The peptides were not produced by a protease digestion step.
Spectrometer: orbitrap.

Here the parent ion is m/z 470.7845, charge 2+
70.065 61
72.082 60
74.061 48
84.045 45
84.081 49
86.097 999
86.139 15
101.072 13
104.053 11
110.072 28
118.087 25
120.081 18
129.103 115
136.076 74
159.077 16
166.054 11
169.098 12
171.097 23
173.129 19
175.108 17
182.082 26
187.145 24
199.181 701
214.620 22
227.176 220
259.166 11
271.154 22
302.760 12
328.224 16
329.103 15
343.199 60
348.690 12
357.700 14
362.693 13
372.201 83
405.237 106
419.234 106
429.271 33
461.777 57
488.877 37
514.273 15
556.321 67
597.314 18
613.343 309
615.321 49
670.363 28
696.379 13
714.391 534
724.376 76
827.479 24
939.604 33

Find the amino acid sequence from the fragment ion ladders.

The precursor m/z of 470.7845 at charge 2+ translates to a neutral mass of 939.554 Da.

y fragments, read from the C-terminus, starting with one water and one proton (19.018):
y1 118.087: +99.069 = V
y2 175.108: +57.021 = G
y4 343.199: +168.091 = a gap consistent with A + P
y6 556.321: +213.122 = a gap consistent with G + R, or N + V
y7 613.343: +57.022 = G
y8 714.391: +101.048 = T
y9 827.479: +113.088 = L/I
Delta mass, final y ion to intact peptide (MH+): 113.08 = L/I

b series read N-terminus first; origin at a proton (1.007):
b2 227.176: +226.169 = a mass that would fit L/I + L/I
b3 328.224: +101.048 = T

What the steps support is LLTG(213.122 Da)(168.091 Da)GV; they leave the rest open. Any L could be I.

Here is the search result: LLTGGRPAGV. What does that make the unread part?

GR weighs 213.123, for the gap of 213.122.
PA weighs 168.090, for the gap of 168.091.
Peptide mass: 939.550 Da (calculated).

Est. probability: 99%
What each peak is: y1 (118.087) | y2 (175.108) | y4 (343.199) | y6 (556.321) | y7 (613.343) | y8 (714.391) | y8^2 (357.700) | y9 (827.479) | b2 (227.176) | b3 (328.224) | y8-18 (696.379) | y8-18^2 (348.690) | y9-18^2 (405.237) | a2 (199.181) | precursor-18^2 (461.777) | internal TG (159.077) | internal PA (169.098) | internal GGR (271.154) | internal TGGR (372.201) | imm(P) (70.065) | imm(V) (72.082) | imm(T) (74.061) | imm(L/I) (86.097)